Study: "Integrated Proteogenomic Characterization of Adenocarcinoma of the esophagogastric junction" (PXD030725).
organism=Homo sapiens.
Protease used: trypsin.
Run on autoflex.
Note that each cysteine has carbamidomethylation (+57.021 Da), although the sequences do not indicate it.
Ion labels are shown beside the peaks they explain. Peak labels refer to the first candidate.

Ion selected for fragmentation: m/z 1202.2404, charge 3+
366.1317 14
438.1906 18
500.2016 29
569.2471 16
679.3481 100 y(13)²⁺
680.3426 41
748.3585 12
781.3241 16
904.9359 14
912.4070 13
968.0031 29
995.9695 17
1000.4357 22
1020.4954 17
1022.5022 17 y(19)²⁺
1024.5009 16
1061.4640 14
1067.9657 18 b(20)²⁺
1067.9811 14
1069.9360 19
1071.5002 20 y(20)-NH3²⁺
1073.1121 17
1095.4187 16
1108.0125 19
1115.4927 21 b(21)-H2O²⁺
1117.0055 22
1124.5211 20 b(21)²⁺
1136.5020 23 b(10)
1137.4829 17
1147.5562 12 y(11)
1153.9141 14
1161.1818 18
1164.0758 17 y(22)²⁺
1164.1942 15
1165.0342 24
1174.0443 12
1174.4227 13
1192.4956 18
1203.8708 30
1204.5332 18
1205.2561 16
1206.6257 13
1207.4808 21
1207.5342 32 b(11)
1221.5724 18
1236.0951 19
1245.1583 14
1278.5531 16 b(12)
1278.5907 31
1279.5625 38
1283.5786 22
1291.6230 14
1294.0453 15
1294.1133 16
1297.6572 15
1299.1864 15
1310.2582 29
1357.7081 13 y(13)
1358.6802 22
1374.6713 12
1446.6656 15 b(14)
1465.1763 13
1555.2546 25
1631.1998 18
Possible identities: {"HQQEQEAEGVAAPADPEM(+15.99)VTLPLQPSSTMGQVGR": "60%"}
Neutral mass: 3603.699 Da